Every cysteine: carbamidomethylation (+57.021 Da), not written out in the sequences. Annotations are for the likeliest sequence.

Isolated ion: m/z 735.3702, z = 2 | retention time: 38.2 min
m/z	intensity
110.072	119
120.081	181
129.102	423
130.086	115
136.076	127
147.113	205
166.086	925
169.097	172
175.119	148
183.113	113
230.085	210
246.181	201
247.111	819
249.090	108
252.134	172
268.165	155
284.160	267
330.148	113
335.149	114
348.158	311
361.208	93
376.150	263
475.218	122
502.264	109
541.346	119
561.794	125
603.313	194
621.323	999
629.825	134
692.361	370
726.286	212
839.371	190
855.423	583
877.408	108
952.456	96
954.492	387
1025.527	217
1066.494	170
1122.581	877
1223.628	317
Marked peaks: y1-H2O = 129.102; y1-NH3 = 130.086; imm Y = 136.076; y1 = 147.113; internal PA = 169.097; b2-CH4SO = 183.113; y2 = 246.181; b2 = 247.111; internal M(+15.99)T = 249.090; internal PAV = 268.165; b3-CH4SO = 284.160; b3-H2O = 330.148; b3 = 348.158; y3 = 361.208; internal PYD = 376.150; internal PYDV = 475.218; internal PAVYA = 502.264; y10++ = 561.794; y5-H2O = 603.313; y5 = 621.323; y6 = 692.361; y7 = 855.423; y8 = 954.492; y9 = 1025.527; y10 = 1122.581; y11 = 1223.628
Leading candidate: VM(+15.99)TPAVYAPYDVK
P(correct): 99%
Molecular formula: C68H104N14O20S; Monoisotopic mass: 1468.7272 Da; Precursor error: -0.9 ppm; From protein: Neural cell adhesion molecule L1-like protein (CHL1, O00533); Protein positions: 772-784; Precursor neutral mass: 1468.726 Da; Order taken from the database: V1-M2, P9-Y10

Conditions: Organism of origin: Homo sapiens. Sample conditions: material: right atrium biopsy; clinical group: mitral valve regurgitation; fraction: 2. The peptides result from digestion with trypsin. Acquired on Q Exactive with HCD.